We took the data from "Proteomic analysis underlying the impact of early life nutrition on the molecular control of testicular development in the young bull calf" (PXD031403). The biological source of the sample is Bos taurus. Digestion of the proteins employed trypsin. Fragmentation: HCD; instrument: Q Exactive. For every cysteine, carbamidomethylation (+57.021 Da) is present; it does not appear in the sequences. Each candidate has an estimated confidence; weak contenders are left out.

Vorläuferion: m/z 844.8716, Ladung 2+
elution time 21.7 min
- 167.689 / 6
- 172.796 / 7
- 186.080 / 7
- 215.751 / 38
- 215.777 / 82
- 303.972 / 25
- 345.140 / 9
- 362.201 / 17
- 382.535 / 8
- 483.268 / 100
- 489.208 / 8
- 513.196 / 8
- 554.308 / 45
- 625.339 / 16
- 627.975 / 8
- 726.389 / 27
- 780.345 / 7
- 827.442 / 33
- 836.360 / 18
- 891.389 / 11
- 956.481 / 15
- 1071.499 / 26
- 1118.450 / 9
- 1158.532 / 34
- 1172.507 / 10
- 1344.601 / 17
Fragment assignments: 483.268 [y5], 554.308 [y6 +A], 625.339 [y7 +A], 726.389 [y8 +T], 827.442 [y9 +T], 956.481 [y10 +E], 1071.499 [y11 +D], 1158.532 [y12 +S], 1344.601 [y14 +GE], 345.140 [b4], 513.196 [b6-H2O], 836.360 [p-NH3^2]
Rank 1: GGETGESDETTAAPGGPR
Assignment confidence: 0.99
Modifications: none; Chemical formula: C66H105N21O31; Calculated monoisotopic mass: 1687.7285 Da; Precursor mass error: +0.1 ppm; Share of listed intensity explained: 59%; Bonds covered: 9 of 17; Organism: Bos taurus; Observed mass: 1687.729 Da; Order not fixed by the main ion series: G1-T4, G5-E6, P14-R18